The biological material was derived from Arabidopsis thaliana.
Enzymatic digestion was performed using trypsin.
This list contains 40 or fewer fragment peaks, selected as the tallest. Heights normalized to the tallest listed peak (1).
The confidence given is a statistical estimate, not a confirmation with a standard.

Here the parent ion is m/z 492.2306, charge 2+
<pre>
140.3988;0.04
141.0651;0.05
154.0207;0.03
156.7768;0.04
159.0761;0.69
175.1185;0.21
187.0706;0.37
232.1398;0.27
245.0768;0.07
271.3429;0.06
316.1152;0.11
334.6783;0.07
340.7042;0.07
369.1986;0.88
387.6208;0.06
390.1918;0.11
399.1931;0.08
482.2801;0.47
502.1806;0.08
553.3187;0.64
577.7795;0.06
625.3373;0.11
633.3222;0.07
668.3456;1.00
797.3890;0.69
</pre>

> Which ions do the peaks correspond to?
y(1) (175.12), y(2) (232.14), y(3) (369.20), y(4) (482.28), y(5) (553.32), y(6) (668.35), y(6)²⁺ (334.68), y(7) (797.39), y(7)²⁺ (399.19), b(2) (187.07), b(3) (316.12), b(5) (502.18), y(7)-H2O²⁺ (390.19), a(2) (159.08), internal-ED (245.08)

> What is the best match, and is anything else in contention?
DAEDAIHGR
Assignment confidence: 99%
Alternative assignments: none

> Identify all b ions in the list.
b2, b3 and b5.